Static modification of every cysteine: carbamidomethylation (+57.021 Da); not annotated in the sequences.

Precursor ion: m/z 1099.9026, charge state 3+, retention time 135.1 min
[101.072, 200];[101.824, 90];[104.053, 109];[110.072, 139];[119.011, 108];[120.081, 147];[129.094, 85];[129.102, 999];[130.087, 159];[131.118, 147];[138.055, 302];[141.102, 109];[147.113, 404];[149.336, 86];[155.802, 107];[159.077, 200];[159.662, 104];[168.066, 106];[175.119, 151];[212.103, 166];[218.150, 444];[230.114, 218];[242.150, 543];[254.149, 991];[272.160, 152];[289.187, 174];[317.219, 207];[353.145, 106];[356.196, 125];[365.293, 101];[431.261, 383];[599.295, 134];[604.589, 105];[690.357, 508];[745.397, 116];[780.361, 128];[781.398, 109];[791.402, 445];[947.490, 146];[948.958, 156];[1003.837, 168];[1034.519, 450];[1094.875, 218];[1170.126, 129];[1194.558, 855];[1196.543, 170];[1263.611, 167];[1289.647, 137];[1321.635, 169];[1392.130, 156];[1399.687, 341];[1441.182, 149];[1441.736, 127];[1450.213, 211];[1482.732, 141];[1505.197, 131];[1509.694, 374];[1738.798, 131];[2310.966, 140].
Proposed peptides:
1. GTIQTGVDTSKTVLTGTKDTVCSGVTGAMNVAK 90%
Calculated mass: 3296.6592 Da | Error: +8.1 ppm | Share of listed intensity explained: 61% | Cleavages seen: 13 of 32 | Protein's organism: Homo sapiens | Order taken from the database: G1-T2, Q4-L14, T15-K18, D19-V21, G24-V25, G27-M29
Peak identities:
* 101.072 = Q immonium
* 104.053 = M immonium
* 129.102 = y1-18
* 130.087 = y1-17
* 147.113 = y1
* 159.077 = b2
* 212.103 = internal QT-18
* 218.150 = y2
* 230.114 = internal QT
* 242.150 = internal IQ
* 254.149 = b3-18
* 272.160 = b3
* 317.219 = y3
* 431.261 = y4
* 690.357 = y7
* 791.402 = y8
* 947.490 = y10
* 948.958 = y19^2+
* 1034.519 = y11
* 1194.558 = y12
* 1482.732 = b30-17^2+
* 1509.694 = y15

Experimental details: The analysed material came from Homo sapiens. The sample: material: breast tumour tissue (FFPE) spiked with super-SILAC mix. Protein cleavage by trypsin. The fragmentation method was HCD.